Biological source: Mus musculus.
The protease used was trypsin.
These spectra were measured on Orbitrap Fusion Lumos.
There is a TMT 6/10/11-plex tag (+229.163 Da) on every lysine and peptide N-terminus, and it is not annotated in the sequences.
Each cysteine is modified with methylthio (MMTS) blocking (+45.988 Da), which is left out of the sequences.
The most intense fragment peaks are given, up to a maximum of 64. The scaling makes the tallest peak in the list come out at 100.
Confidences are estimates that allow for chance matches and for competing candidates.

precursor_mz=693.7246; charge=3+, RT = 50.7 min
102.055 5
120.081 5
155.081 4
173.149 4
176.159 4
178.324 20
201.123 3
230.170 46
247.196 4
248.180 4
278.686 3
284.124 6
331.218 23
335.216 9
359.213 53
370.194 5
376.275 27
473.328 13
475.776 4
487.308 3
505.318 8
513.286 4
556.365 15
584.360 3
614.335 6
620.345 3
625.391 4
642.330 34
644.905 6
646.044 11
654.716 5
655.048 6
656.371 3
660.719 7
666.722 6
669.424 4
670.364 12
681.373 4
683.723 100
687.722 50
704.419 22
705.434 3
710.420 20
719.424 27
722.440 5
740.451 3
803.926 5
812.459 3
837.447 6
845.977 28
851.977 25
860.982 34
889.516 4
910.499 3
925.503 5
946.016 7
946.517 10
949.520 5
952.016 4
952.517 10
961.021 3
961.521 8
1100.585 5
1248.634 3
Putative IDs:
* EPGEPPLFSRPST(-h2o)PK (high, 85%)
Monoisotopic mass: 2078.1566 Da; Precursor error: -2.2 ppm; Cleavages seen: 9 of 14; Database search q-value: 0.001; Protein: Striated muscle-specific serine/threonine-protein kinase (Speg, Q62407); Location: 534-548; Precursor neutral mass: 2078.152 Da; Order not shown by the fragments: P5-L7, F8-R10, P11-S12
Marked peaks: 376.275 [y1] | 473.328 [y2] | 556.365 [y3] | 278.686 [y3²⁺] | 740.451 [y5] | 719.424 [y11²⁺] | 812.459 [y13²⁺] | 860.982 [y14²⁺] | 359.213 [b1] | 513.286 [b3] | 642.330 [b4] | 949.520 [b7] | 670.364 [b10²⁺] | 803.926 [b13²⁺] | 625.391 [y4-H2O] | 722.440 [y5-H2O] | 710.420 [y11-H2O²⁺] | 851.977 [y14-H2O²⁺] | 331.218 [a1] | 614.335 [a4] | 687.722 [parent-H2O³⁺] | 155.081 [internal PG] | 284.124 [internal PGE] | 102.055 [imm. E] | 120.081 [imm. F] | 230.170 [cleaved tag]